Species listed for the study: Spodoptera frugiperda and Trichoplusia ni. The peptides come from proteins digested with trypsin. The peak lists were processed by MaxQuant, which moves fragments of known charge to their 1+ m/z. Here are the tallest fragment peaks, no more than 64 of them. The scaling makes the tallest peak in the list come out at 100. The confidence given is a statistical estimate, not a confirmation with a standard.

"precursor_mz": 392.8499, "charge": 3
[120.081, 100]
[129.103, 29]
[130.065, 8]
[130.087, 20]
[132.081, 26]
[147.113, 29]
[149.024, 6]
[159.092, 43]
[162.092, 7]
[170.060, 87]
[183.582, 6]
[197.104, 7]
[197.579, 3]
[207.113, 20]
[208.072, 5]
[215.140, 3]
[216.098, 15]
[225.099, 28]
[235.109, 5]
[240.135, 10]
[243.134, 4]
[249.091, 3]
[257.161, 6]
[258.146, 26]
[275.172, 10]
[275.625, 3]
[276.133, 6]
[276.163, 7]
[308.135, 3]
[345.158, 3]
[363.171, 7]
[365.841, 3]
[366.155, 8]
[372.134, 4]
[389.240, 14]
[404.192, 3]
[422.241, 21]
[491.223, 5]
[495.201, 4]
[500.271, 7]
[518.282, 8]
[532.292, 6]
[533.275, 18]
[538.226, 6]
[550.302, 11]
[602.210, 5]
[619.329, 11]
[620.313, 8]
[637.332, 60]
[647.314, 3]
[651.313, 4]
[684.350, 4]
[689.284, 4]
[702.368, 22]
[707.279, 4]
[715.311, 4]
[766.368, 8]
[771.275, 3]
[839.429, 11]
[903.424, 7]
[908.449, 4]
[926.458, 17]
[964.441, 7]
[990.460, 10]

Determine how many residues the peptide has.
The peptide has 9 residues.

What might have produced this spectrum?
* WSHM(ox)TELEK (secure)

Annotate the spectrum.
147.11 → y1
389.24 → y3
518.28 → y4
619.33 → y5
766.37 → y6
903.42 → y7
990.46 → y8
129.10 → y1-H2O
130.09 → y1-NH3
258.15 → y2-H2O
500.27 → y4-H2O
702.37 → y6-CH4SO
839.43 → y7-CH4SO
926.46 → y8-CH4SO
372.13 → int(SHM(ox))
159.09 → Imm-W

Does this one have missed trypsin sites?
No site was missed.